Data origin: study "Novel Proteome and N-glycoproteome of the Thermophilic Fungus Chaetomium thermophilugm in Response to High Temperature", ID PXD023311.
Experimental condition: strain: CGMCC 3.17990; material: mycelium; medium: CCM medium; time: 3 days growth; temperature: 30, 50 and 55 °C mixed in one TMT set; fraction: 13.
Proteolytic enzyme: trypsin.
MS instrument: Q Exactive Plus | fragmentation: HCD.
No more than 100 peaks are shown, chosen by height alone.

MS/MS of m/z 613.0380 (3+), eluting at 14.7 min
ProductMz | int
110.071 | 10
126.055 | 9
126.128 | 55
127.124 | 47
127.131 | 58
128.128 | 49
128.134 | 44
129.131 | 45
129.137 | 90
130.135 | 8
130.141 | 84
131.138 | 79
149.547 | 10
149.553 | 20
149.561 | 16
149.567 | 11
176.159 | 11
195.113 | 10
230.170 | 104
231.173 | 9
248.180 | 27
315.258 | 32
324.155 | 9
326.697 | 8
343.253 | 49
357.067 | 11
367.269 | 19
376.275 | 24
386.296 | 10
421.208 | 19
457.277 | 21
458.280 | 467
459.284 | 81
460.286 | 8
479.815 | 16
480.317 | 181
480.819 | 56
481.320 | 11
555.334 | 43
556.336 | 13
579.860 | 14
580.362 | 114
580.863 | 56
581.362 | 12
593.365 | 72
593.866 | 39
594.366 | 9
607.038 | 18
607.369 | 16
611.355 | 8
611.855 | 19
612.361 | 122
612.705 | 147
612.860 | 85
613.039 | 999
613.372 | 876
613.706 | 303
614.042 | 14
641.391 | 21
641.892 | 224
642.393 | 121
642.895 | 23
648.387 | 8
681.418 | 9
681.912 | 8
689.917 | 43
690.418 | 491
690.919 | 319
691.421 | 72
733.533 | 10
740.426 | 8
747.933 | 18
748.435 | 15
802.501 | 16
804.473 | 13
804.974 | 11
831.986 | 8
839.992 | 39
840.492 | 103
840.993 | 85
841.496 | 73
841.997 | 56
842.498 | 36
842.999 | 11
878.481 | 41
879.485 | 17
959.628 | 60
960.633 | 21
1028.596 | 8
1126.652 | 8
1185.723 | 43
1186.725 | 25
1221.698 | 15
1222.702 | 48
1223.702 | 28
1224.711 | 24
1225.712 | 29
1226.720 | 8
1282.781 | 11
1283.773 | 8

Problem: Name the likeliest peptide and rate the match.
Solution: [TMT6plex]-IDPPPEPEK[TMT6plex]K[TMT6plex], probability 99%

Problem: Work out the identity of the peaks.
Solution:
376.275 y1 +K[TMT6plex]
733.533 y2 +K[TMT6plex]
367.269 y2++
959.628 y4 +PE
480.317 y4++
1185.723 y6 +PE
593.365 y6++
1282.781 y7 +P
641.892 y7++
690.418 y8++ +P
747.933 y9++ +D
343.253 b1 +[TMT6plex]-I
458.280 b2 +D
555.334 b3 +P
878.481 b6 +PPE
681.418 y8-H2O++
315.258 a1
607.038 precursor-H2O+++
613.039 precursor+++
195.113 internal PP
324.155 internal PPE
421.208 internal PPPE
230.170 cleaved tag
126.128 tag reporter
127.124 tag reporter
127.131 tag reporter
128.128 tag reporter
128.134 tag reporter
129.131 tag reporter
129.137 tag reporter
130.135 tag reporter
130.141 tag reporter
131.138 tag reporter
231.173 cleaved tag 13C
459.284 b2 13C
460.286 b2 13C2
480.819 y4++ 13C
481.320 y4++ 13C2
556.336 b3 13C
593.866 y6++ 13C
594.366 y6++ 13C2
607.369 precursor-H2O+++ 13C
613.372 precursor+++ 13C
613.706 precursor+++ 13C2
614.042 precursor+++ 13C3
642.393 y7++ 13C
642.895 y7++ 13C2
690.919 y8++ 13C
691.421 y8++ 13C2
748.435 y9++ 13C
879.485 b6 13C
960.633 y4 13C
1186.725 y6 13C
1283.773 y7 13C

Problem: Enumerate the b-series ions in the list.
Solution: b1, b2, b3 and b6.

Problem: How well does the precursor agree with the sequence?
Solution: Computed m/z 613.0395, giving -2.4 ppm error.

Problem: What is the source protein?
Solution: alpha-glucosidase (CTHT_0064960, G0SG42, Chaetomium thermophilum), residues 211 to 220.